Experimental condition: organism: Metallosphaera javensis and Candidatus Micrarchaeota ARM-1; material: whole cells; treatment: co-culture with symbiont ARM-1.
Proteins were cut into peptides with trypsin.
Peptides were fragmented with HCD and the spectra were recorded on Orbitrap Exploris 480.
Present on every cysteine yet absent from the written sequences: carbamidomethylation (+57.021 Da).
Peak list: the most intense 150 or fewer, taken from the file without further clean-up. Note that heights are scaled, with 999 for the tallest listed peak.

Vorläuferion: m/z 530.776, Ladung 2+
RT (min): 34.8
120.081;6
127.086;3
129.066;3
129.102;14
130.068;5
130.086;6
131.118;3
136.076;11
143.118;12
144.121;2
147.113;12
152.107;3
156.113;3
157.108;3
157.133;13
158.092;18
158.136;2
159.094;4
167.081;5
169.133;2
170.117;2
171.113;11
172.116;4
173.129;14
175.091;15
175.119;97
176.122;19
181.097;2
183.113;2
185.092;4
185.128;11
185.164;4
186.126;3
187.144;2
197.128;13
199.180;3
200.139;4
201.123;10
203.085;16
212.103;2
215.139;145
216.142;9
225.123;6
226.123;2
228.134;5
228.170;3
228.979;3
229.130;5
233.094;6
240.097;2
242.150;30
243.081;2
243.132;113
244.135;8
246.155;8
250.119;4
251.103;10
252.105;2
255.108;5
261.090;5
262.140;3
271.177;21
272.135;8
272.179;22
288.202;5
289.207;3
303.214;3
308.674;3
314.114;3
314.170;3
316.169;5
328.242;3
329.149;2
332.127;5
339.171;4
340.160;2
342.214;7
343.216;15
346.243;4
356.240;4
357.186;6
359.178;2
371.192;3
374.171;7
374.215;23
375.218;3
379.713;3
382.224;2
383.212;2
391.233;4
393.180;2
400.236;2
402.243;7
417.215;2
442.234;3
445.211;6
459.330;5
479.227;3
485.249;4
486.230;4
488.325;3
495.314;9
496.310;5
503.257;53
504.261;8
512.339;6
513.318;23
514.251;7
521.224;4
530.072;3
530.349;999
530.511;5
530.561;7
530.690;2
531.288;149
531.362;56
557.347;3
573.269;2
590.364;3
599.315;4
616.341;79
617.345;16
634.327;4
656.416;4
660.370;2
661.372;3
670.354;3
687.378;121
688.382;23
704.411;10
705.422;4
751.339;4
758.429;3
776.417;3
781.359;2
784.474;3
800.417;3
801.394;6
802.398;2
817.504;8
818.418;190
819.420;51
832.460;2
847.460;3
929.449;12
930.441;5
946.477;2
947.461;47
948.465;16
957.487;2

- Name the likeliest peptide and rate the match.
  LEMALEQAR [secure, 99%]

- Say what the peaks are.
  157.108 y1-H2O, 157.133 int(AL-CO), 158.092 y1-NH3, 158.136 int(AL-CO) isotope, 159.094 y1-NH3 isotope, 175.091 int(MA-CO), 175.119 y1, 176.122 y1 isotope, 185.128 int(AL), 203.085 int(MA), 215.139 a2, 216.142 a2 isotope, 225.123 b2-H2O, 229.130 y2-NH3, 233.094 int(EM-CO), 243.081 int(EM-H2O), 243.132 b2, 244.135 b2 isotope, 246.155 y2, 261.090 int(EM), 308.674 y5++, 314.114 int(EMA-H2O), 314.170 int(ALE), 316.169 int(MAL), 332.127 int(EMA), 357.186 y3-NH3, 371.192 int(LEQ), 374.171 b3, 374.215 y3, 375.218 y3 isotope, 417.215 a4, 445.211 b4, 485.249 y4-H2O, 486.230 y4-NH3, 503.257 y4, 504.261 y4 isotope, 599.315 y5-NH3, 616.341 y5, 617.345 y5 isotope, 670.354 y6-NH3, 687.378 y6, 688.382 y6 isotope, 801.394 y7-NH3, 802.398 y7-NH3 isotope, 818.418 y7, 819.420 y7 isotope, 929.449 y8-H2O, 930.441 y8-NH3, 947.461 y8, 948.465 y8 isotope